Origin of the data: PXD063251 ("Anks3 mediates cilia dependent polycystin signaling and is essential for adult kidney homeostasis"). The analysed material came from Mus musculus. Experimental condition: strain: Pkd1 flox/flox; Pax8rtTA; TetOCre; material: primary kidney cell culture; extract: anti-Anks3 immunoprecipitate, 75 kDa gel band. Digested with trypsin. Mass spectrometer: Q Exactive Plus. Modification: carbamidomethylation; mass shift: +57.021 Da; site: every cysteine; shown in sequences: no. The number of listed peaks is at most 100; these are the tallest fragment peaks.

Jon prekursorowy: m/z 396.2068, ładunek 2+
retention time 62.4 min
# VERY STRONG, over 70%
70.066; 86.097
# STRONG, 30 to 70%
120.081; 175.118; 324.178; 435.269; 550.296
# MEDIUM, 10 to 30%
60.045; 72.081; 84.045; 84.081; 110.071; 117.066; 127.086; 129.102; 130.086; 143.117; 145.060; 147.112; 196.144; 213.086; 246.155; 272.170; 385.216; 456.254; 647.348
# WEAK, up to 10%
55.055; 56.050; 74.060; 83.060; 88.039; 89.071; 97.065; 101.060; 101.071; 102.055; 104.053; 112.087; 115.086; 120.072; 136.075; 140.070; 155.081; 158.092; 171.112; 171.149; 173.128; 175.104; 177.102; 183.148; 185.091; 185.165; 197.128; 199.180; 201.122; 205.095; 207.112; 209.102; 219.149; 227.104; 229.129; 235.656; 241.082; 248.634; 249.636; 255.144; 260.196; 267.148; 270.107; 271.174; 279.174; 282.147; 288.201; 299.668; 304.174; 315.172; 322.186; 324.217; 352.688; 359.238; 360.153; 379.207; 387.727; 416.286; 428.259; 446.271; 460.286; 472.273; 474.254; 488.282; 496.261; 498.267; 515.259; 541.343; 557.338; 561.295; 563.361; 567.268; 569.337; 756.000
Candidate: SGPDFLR
Posterior probability: 99%
Modified residues: none
Theoretical neutral mass: 790.3974 Da
Precursor mass error: +2.1 ppm
Share of listed intensity explained: 59%
Species: Mus musculus
Order not fixed by the main ion series: none
What each peak is:
mz,ion
60.045,a1
70.066,P immonium
86.097,L/I immonium
88.039,D immonium
112.087,R-NH3 immonium
117.066,a2
120.081,F immonium
127.086,int. GP-CO
145.060,b2
155.081,int. GP
158.092,y1-NH3
175.118,y1
185.091,int. PD-CO
213.086,int. PD
270.107,int. GPD
271.174,y2-NH3
288.201,y2
315.172,y5-H2O++
324.178,y5++
352.688,y6++
360.153,int. PDF
435.269,y3
550.296,y4
647.348,y5